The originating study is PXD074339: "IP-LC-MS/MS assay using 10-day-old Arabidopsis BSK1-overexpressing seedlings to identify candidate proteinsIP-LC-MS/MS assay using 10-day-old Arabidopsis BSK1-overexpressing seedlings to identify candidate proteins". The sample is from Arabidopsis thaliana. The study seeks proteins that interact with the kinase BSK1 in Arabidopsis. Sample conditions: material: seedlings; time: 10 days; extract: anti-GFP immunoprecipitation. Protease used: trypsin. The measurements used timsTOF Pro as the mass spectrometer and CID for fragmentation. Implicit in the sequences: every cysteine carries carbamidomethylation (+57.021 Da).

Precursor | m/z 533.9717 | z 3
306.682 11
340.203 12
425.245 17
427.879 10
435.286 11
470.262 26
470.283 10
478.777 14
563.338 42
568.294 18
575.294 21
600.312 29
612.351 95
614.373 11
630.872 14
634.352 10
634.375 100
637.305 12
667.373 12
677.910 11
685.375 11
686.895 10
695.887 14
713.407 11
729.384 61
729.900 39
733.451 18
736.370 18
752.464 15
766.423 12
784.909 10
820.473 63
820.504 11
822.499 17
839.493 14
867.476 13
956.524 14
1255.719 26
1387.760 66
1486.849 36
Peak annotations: 563.34: y4+, 634.38: y5+ +A, 733.45: y6+ +V, 820.47: y7+ +S, 1387.76: y12+, 1486.85: y13+ +V, 612.35: b5+, 306.68: b5++, 867.48: b8+ +PAS, 713.41: b13++, 685.38: y12-H2O++, 425.25: b8-H2O++
Matches:
* LVERNPASVAQFLR (0.99)
Mass error: +2.5 ppm
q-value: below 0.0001
Observed mass: 1598.893 Da
Residues the ladder does not order: E3-N5, P6-A7, Q11-L13